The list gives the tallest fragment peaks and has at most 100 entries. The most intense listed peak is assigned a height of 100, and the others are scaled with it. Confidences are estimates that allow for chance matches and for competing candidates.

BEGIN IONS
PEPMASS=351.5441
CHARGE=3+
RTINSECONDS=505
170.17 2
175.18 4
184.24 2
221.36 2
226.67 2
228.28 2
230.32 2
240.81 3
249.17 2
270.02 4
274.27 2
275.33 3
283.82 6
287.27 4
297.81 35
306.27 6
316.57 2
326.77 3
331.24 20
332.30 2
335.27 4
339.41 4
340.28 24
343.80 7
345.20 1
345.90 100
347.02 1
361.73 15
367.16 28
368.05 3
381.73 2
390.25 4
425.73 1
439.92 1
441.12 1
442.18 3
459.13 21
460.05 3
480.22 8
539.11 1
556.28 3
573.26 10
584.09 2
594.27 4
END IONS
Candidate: [TMT6plex]-HLNQGVR, 0.99
Modifications: a TMT 6/10/11-plex tag on the N-terminus
Explained intensity: 75%
Cleavages seen: 6 of 6
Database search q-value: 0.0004
Protein: Ephrin type-A receptor 4 (Epha4, Q03137)
Protein's organism: Mus musculus
Measured neutral mass: 1051.610 Da
Order not shown by the fragments: none
Fragment matches:
175.18  y(1)
331.24  y(3)
459.13  y(4)
573.26  y(5)
287.27  y(5)++
343.80  y(6)++
367.16  b(1)
480.22  b(2)
594.27  b(3)
297.81  b(3)++
361.73  b(4)++
390.25  b(5)++
442.18  y(4)-NH3
345.90  p-H2O+++
368.05  b(1) M+1
460.05  y(4) M+1

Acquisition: Biological source: Mus musculus. The digesting enzyme was trypsin. The experiment used CID for fragmentation. Low-resolution MS/MS; allow 0.5 m/z on fragment masses.